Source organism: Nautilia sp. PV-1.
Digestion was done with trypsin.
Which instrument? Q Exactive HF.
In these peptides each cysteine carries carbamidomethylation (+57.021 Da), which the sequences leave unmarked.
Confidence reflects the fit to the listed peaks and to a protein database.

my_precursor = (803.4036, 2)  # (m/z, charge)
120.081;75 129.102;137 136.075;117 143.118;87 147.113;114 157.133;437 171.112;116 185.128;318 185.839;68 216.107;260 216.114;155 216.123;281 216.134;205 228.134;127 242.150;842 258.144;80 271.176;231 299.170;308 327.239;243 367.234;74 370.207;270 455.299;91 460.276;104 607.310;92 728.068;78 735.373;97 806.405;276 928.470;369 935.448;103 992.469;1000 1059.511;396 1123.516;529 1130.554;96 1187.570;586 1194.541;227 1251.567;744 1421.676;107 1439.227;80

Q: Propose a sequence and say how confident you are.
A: AIGLGAMGEAQM(+15.99)LAEK, 99%

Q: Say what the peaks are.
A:
147.113: y1
460.276: y4
607.310: y5
735.373: y6
806.405: y7
935.448: y8
992.469: y9
1123.516: y10
1194.541: y11
1251.567: y12
1421.676: y14
185.128: b2
242.150: b3
129.102: y1-18
258.144: y2-18
928.470: y9-64
1059.511: y10-64
1130.554: y11-64
1187.570: y12-64
157.133: a2
143.118: IG-28 internal
171.112: IG internal
228.134: GLG internal
299.170: GLGA internal

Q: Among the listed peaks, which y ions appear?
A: y1, y4, y5, y6, y7, y8, y9, y10, y11, y12 and y14.

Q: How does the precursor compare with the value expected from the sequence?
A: From the calculated m/z, 803.4024, an error of +1.5 ppm follows.

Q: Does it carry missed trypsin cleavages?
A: Missed cleavages: none.

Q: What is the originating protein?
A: Ribonucleoside-diphosphate reductase (NAMH_0403, B9L868, Nautilia profundicola), residues 572 to 587.